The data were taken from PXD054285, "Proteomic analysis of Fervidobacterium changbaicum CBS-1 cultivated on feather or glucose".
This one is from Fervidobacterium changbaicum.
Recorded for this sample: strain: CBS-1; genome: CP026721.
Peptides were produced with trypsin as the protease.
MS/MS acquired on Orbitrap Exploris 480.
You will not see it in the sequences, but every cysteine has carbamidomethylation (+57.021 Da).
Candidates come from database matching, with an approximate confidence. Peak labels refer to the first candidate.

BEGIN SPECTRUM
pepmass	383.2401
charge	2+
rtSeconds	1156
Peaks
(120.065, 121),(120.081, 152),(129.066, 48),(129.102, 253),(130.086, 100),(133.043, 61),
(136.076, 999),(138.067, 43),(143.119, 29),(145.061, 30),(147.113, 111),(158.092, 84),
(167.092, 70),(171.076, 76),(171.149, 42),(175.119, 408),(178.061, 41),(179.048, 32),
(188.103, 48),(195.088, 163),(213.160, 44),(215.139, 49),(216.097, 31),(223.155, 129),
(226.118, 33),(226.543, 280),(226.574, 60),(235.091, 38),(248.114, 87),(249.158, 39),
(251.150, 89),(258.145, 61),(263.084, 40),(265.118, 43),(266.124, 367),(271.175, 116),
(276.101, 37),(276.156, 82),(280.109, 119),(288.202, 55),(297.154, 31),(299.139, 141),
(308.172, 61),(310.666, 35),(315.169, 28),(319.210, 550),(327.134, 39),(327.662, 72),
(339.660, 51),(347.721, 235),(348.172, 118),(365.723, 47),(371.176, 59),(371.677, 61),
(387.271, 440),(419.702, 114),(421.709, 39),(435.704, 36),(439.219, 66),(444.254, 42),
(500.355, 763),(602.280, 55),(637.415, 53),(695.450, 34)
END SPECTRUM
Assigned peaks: y1+ = 175.119; y2+ = 288.202; y3+ = 387.271; y4+ = 500.355; y5+ = 637.415; y5++ = 319.210; y6++ = 347.721; b2+ = 129.066; b3+ = 266.124; y1-NH3+ = 158.092; y2-NH3+ = 271.175; b3-H2O+ = 248.114; int(GH-CO) = 167.092; int(GH) = 195.088; int(IV) = 213.160; int(HI-CO) = 223.155; int(HI) = 251.150; int(GHI) = 308.172
Sequences that fit:
  AGHIVLR, probability 99%
Elemental formula: C34H60N12O8
Calculated monoisotopic mass: 764.4657 Da
Mass error: -0.1 ppm
Matched intensity: 48%
Cleavages seen: 6 of 6
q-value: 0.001
From protein: Ornithine aminomutase (CBS1_07525, A0ABX5QTW5)
Position in protein: 82-88
Peptide ends: one end was not made by the enzyme